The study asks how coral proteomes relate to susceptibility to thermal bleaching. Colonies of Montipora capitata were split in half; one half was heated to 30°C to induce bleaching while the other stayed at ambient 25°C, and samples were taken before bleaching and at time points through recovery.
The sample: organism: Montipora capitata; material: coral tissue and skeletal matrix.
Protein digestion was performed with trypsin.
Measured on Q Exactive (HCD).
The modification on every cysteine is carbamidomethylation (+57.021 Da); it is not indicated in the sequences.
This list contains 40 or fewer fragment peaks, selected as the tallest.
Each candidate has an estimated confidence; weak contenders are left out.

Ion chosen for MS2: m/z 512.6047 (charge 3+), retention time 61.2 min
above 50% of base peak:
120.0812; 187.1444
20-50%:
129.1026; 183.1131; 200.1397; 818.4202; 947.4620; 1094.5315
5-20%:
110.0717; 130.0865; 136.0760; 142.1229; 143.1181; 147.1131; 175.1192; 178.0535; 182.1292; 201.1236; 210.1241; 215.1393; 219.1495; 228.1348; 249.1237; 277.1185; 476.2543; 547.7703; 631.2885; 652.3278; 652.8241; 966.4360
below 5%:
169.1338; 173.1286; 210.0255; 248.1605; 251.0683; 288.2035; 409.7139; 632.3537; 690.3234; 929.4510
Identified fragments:
147.1131,y1
248.1605,y2
476.2543,y4
632.3537,y5
818.4202,y7
409.7139,y7^2+
947.4620,y8
1094.5315,y9
547.7703,y9^2+
215.1393,b2
129.1026,y1-18
130.0865,y1-17
929.4510,y8-18
652.3278,y11-18^2+
652.8241,y11-17^2+
187.1444,a2
200.1397,internal QV-28
228.1348,internal QV
249.1237,internal FE-28
277.1185,internal FE
120.0812,Imm-F
Matches: {"TIQVFEGERPMTK": 0.99}
Modified residues: none | Monoisotopic mass: 1534.7814 Da | Precursor error: +7.1 ppm | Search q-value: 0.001 | Observed mass: 1534.792 Da | Termini: one end was not made by the enzyme